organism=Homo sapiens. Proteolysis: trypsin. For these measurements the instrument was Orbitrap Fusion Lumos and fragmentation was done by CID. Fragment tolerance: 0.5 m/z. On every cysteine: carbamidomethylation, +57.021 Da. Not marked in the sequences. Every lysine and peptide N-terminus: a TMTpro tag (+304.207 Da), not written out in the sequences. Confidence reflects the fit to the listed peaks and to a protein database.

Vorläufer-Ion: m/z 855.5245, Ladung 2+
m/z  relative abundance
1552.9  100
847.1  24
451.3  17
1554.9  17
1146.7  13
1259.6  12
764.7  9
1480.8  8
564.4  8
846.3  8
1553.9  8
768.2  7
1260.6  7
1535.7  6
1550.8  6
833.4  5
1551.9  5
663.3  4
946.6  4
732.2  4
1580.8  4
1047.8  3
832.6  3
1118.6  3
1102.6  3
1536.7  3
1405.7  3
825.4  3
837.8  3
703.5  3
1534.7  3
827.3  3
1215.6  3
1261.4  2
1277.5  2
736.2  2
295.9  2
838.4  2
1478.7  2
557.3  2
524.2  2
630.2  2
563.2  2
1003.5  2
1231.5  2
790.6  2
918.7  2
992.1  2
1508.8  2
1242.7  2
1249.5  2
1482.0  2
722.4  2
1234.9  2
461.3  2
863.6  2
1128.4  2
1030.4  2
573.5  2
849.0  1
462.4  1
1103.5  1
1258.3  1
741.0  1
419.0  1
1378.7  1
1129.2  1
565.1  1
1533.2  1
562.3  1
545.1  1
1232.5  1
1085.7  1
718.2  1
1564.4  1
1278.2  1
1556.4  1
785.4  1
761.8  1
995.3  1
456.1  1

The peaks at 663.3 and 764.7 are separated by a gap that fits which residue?
The interval measures 101.4 and matches threonine (T), residue mass 101.0.

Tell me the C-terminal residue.
Lysine (K).

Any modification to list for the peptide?
Modifications to report: none.

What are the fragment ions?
[(451.3, "y1"), (1146.7, "b7"), (1259.6, "b8"), (764.7, "y4"), (564.4, "y2"), (846.3, "precursor-H2O^2"), (1260.6, "b8 13C"), (663.3, "y3"), (946.6, "b5"), (1047.8, "b6"), (1118.6, "a7"), (1102.6, "y7-H2O"), (1103.5, "y7-H2O 13C")]

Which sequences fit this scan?
REQEVTVLK
Probability: 0.99

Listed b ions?
b5, b6, b7 and b8.